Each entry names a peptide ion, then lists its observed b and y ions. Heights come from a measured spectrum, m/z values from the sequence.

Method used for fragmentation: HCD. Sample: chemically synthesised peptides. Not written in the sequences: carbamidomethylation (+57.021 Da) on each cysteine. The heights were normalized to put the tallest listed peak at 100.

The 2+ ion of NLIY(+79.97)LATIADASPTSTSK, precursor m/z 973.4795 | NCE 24
[228.134, 7] (b(2));[341.218, 9] (b(3));[584.248, 14] (b(4));[620.325, 11] (y(6));[697.332, 10] (b(5))
[707.357, 10] (y(7));[768.369, 11] (b(6));[778.394, 6] (y(8));[859.916, 6] (y(16)++);[869.417, 7] (b(7))
[893.421, 15] (y(9));[964.458, 100] (y(10));[982.501, 5] (b(8));[1053.538, 4] (b(9));[1077.542, 13] (y(11))
[1178.590, 18] (y(12));[1239.602, 2] (b(11));[1249.627, 14] (y(13));[1362.711, 8] (y(14));[1605.741, 8] (y(15))

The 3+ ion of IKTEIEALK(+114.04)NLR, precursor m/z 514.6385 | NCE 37
[175.119, 53] (y(1));[242.186, 20] (b(2));[288.203, 17] (y(2));[322.696, 6] (y(4)++);[343.234, 5] (b(3))
[379.238, 12] (y(5)++);[402.246, 74] (y(3));[414.756, 4] (y(6)++);[472.277, 14] (b(4));[585.361, 8] (b(5))
[644.384, 100] (y(4));[714.912, 9] (y(11)++);[757.468, 46] (y(5));[785.440, 12] (b(7));[828.505, 51] (y(6))
[957.548, 40] (y(7));[1070.632, 19] (y(8));[1199.674, 7] (y(9));[1300.722, 5] (y(10))

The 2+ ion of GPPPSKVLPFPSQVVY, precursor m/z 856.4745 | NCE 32
[155.081, 62] (b(2));[182.081, 11] (y(1));[252.134, 100] (b(3));[281.150, 50] (y(2));[349.187, 22] (b(4))
[380.218, 3] (y(3));[436.219, 2] (b(5));[437.263, 3] (b(9)++);[508.277, 4] (y(4));[510.797, 3] (b(10)++)
[559.324, 11] (b(11)++);[564.314, 10] (b(6));[595.309, 11] (y(5));[602.840, 6] (b(12)++);[638.869, 7] (y(11)++)
[663.382, 14] (b(7));[666.869, 22] (b(13)++);[692.361, 20] (y(6));[716.403, 24] (b(14)++);[765.938, 6] (b(15)++)
[776.466, 68] (b(8));[779.437, 3] (y(14)++);[839.430, 5] (y(7));[873.519, 6] (b(9));[936.483, 13] (y(8))
[1020.588, 89] (b(10));[1049.567, 8] (y(9));[1148.635, 78] (y(10));[1204.672, 10] (b(12));[1276.730, 5] (y(11))
[1332.731, 13] (b(13));[1363.762, 5] (y(12));[1431.799, 8] (b(14));[1460.815, 6] (y(13));[1557.868, 10] (y(14))

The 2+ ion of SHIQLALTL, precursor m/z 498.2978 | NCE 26
[132.102, 48] (y(1));[225.098, 17] (b(2));[233.150, 92] (y(2));[290.166, 3] (b(5)++);[325.685, 14] (b(6)++)
[338.182, 12] (b(3));[346.234, 4] (y(3));[382.227, 4] (b(7)++);[432.751, 29] (b(8)++);[466.241, 13] (b(4))
[579.325, 28] (b(5));[650.362, 100] (b(6));[763.446, 90] (b(7))

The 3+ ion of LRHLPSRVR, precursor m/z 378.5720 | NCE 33
[175.119, 100] (y(1));[204.129, 15] (b(3)++);[270.192, 52] (b(2));[274.187, 13] (y(2));[307.690, 40] (y(5)++)
[364.232, 38] (y(6)++);[407.251, 98] (b(3));[430.764, 16] (b(7)++);[432.762, 55] (y(7)++);[520.335, 33] (b(4))
[614.373, 55] (y(5))

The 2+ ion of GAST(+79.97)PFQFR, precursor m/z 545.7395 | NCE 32
[129.066, 17] (b(2));[175.119, 9] (y(1));[216.098, 5] (b(3));[322.187, 13] (y(2));[347.687, 24] (y(5)++)
[397.112, 1] (b(4));[450.246, 16] (y(3));[597.314, 26] (y(4));[694.367, 100] (y(5));[962.413, 3] (y(7))

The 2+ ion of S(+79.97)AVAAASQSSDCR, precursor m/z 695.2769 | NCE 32
[175.119, 4] (y(1));[239.043, 7] (b(2));[335.150, 32] (y(2));[338.111, 72] (b(3));[409.148, 9] (b(4))
[420.169, 1] (y(7)++);[450.177, 3] (y(3));[480.185, 3] (b(5));[491.206, 1] (y(9)++);[526.725, 1] (y(10)++)
[537.209, 8] (y(4));[611.778, 1] (y(12)++);[624.241, 22] (y(5));[752.299, 15] (y(6));[839.331, 61] (y(7))
[910.368, 74] (y(8));[981.405, 64] (y(9));[1052.443, 100] (y(10));[1151.511, 2] (y(11))

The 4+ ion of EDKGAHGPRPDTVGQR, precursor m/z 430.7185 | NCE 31
[175.119, 16] (y(1));[230.137, 2] (y(4)++);[303.178, 5] (y(2));[360.199, 85] (y(3));[387.520, 1] (b(11)+++)
[407.215, 17] (y(11)+++);[449.901, 10] (y(13)+++);[459.267, 14] (y(4));[492.599, 7] (y(14)+++);[513.278, 37] (y(9)++)
[523.262, 14] (b(10)++);[530.941, 5] (y(15)+++);[541.789, 100] (y(10)++);[560.315, 19] (y(5));[580.776, 4] (b(11)++)
[610.318, 8] (y(11)++);[631.300, 6] (b(12)++);[645.837, 2] (y(12)++);[674.347, 10] (y(13)++);[675.342, 3] (y(6))
[772.395, 8] (y(7))

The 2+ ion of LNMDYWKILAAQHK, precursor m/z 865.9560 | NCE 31
[147.113, 17] (y(1));[228.134, 100] (b(2));[284.172, 92] (y(2));[359.175, 8] (b(3));[412.230, 19] (y(3))
[474.202, 43] (b(4));[483.267, 45] (y(4));[547.827, 6] (y(9)++);[554.305, 64] (y(5));[629.359, 24] (y(10)++)
[637.265, 29] (b(5));[660.344, 4] (b(11)++);[667.389, 77] (y(6));[686.872, 15] (y(11)++);[752.392, 49] (y(12)++)
[780.473, 95] (y(7));[792.903, 18] (b(13)++);[809.414, 42] (y(13)++);[823.344, 31] (b(6));[908.568, 100] (y(8))
[951.439, 15] (b(7));[1064.523, 39] (b(8));[1094.647, 79] (y(9));[1177.607, 22] (b(9));[1248.645, 14] (b(10))
[1257.710, 35] (y(10));[1319.682, 14] (b(11));[1372.737, 28] (y(11));[1447.740, 23] (b(12));[1503.778, 17] (y(12))
[1584.799, 5] (b(13))

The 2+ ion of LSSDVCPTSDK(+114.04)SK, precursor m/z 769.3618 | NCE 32
[201.123, 9] (b(2));[403.182, 12] (b(4));[476.283, 7] (y(3));[502.251, 6] (b(5));[518.740, 10] (y(8)++)
[662.281, 4] (b(6));[678.342, 10] (y(5));[876.442, 100] (y(7));[1036.473, 41] (y(8));[1135.541, 12] (y(9))
[1337.600, 9] (y(11))

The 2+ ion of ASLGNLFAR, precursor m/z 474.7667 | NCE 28
[159.076, 16] (b(2));[175.119, 6] (y(1));[246.156, 9] (y(2));[310.679, 1] (y(5)++);[329.182, 3] (b(4))
[393.224, 35] (y(3));[395.732, 17] (y(7)++);[439.248, 4] (y(8)++);[443.225, 1] (b(5));[506.309, 17] (y(4))
[556.309, 1] (b(6));[620.352, 22] (y(5));[677.373, 100] (y(6));[790.457, 28] (y(7));[877.489, 5] (y(8))

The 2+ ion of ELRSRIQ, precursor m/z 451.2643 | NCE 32
[147.076, 23] (y(1));[260.160, 7] (y(2));[321.688, 48] (b(5)++);[378.230, 29] (b(6)++);[386.743, 100] (y(6)++)
[399.235, 8] (b(3));[416.262, 5] (y(3));[503.294, 34] (y(4));[642.368, 33] (b(5));[755.452, 8] (b(6))